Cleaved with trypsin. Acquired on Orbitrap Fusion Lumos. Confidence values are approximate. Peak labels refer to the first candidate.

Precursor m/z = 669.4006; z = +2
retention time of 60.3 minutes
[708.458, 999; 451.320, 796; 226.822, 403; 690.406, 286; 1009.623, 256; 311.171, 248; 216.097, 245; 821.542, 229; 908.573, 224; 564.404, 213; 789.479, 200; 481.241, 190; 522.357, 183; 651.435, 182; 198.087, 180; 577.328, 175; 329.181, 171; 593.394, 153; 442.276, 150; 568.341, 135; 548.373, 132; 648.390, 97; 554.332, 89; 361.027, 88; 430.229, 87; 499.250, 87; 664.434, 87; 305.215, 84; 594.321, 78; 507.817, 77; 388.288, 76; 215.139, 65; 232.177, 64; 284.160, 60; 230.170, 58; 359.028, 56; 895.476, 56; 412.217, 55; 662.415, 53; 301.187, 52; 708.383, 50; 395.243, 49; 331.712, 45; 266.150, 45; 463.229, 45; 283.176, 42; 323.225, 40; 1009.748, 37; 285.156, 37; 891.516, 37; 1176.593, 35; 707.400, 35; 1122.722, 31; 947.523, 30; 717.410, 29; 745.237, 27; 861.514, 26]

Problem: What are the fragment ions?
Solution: b2-H2O 198.087 | internal TI 215.139 | b2 216.097 | a3 301.187 | cleaved tag 305.215 | b3-H2O 311.171 | b3 329.181 | b4-H2O 412.217 | b4 430.229 | y1 451.320 | b5-H2O 499.250 | y2 564.404 | y3 651.435 | y4 708.458 | y5 821.542 | y6 908.573 | y7 1009.623

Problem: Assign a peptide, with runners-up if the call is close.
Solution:
1. NTITSIGSLK(tmtpro) - confident, 99%

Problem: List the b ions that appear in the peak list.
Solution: b2, b3 and b4.

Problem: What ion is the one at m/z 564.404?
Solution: That's y2 at m/z 564.404, in other words the last 2 residues (LK), charge 1+.